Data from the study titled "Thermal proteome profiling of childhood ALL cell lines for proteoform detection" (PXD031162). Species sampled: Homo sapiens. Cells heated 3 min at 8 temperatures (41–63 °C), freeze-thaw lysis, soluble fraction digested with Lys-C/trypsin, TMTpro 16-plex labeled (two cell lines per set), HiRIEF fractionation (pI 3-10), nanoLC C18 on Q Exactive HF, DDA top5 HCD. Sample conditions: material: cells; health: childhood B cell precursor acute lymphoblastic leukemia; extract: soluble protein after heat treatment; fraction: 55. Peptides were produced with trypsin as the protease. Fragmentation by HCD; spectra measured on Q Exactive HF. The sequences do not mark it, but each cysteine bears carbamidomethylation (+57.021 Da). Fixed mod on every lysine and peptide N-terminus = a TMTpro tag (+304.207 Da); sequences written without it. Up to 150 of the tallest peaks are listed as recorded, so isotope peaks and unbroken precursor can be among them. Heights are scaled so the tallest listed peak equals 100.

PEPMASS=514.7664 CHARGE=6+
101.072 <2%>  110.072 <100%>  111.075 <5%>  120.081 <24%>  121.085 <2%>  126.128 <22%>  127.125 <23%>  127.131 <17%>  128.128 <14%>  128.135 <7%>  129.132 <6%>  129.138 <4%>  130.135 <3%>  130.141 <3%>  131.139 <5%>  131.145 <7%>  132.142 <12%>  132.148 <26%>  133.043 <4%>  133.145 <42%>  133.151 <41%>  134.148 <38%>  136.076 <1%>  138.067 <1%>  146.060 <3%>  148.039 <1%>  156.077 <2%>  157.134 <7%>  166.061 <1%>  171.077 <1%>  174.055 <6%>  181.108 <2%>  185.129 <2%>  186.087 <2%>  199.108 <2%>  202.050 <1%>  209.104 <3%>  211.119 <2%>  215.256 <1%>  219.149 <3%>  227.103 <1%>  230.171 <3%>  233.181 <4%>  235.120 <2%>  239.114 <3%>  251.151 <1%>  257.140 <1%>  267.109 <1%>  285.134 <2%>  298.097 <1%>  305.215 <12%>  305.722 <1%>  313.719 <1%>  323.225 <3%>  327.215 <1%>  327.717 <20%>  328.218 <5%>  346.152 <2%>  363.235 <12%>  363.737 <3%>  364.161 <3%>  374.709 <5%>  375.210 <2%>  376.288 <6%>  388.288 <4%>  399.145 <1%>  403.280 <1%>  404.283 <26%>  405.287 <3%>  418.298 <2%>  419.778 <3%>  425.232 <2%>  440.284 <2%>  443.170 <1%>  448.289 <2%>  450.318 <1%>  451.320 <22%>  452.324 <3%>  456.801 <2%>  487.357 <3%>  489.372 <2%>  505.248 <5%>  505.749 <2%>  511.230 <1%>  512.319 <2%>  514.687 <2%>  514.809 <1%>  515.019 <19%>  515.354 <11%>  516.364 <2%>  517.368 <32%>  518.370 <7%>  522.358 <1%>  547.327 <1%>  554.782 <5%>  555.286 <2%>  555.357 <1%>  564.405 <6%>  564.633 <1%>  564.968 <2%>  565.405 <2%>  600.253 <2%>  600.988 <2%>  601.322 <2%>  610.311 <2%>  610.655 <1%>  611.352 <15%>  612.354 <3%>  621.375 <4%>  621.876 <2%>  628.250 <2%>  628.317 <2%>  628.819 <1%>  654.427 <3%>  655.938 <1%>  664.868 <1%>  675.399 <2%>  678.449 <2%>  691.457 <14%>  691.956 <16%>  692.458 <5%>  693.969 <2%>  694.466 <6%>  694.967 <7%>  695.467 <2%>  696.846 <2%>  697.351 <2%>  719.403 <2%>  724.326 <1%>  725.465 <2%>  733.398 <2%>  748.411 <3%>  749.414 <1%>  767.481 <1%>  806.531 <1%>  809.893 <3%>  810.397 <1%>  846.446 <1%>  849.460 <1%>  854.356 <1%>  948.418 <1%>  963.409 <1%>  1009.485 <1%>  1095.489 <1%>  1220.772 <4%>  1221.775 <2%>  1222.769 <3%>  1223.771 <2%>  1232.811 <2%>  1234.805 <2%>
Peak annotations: 451.32 (y1 +K), 611.35 (y2 +C), 748.41 (y3 +H), 374.71 (y3++), 849.46 (y4 +T), 425.23 (y4++), 1009.49 (y5 +C), 505.25 (y5++), 554.78 (y6++ +V), 628.32 (y7++ +F), 696.85 (y8++ +H), 809.89 (y10++ +PE), 404.28 (b1 +V), 517.37 (b2 +I), 654.43 (b3 +H), 327.72 (b3++), 725.47 (b4 +A), 363.24 (b4++), 419.78 (b5++ +L), 448.29 (b6++ +G), 512.32 (b7++ +Q), 664.87 (b9++ +SW[Dioxidation]), 733.40 (b10++ +H), 846.45 (b12++ +PE), 564.63 (b12+++), 376.29 (a1), 489.37 (a2), 157.13 (int. AL-CO), 181.11 (int. HA-CO), 185.13 (int. AL), 186.09 (int. GQ), 199.11 (int. PE-CO), 209.10 (int. HA), 211.12 (int. TH-CO), 227.10 (int. PE), 235.12 (int. HP), 239.11 (int. TH), 251.15 (int. IH), 257.14 (int. HF-CO), 267.11 (int. EH), 285.13 (int. HF), 298.10 (int. HC), 346.15 (int. HPE-H2O), 364.16 (int. HPE), 399.15 (int. CTH), 443.17 (int. SW[Dioxidation]H), 511.23 (int. PEHF), 101.07 (immonium Q), 110.07 (immonium H), 120.08 (immonium F), 133.04 (immonium C(cam)), 305.22 (intact tag), 126.13 (reporter), 127.13 (reporter), 127.13 (reporter), 128.13 (reporter), 128.14 (reporter), 129.13 (reporter), 129.14 (reporter), 130.14 (reporter), 130.14 (reporter), 131.14 (reporter), 131.15 (reporter), 132.14 (reporter), 132.15 (reporter), 133.15 (reporter), 133.15 (reporter), 134.15 (reporter), 111.08 (immonium H isotope), 121.09 (immonium F isotope), 328.22 (b3++ isotope), 363.74 (b4++ isotope), 375.21 (y3++ isotope), 405.29 (b1 isotope), 452.32 (y1 isotope), 505.75 (y5++ isotope), 518.37 (b2 isotope), 555.29 (y6++ isotope), 564.97 (b12+++ isotope), 612.35 (y2 isotope), 628.82 (y7++ isotope), 697.35 (y8++ isotope), 749.41 (y3 isotope), 810.40 (y10++ isotope)
Possible sequences:
1. VIHALGQSW[Dioxidation]HPEHFVCTHCK - 0.85
2. something unlisted - 0.15
Mods: dioxidation on W9; Monoisotopic mass: 3082.5515 Da; Cleavages seen: 17 of 19; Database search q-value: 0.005; From protein: Leupaxin (LPXN, O60711); Protein positions: 163-182; Measured neutral mass: 3082.555 Da; Residues whose order the peaks leave open: S8-W9, P11-E12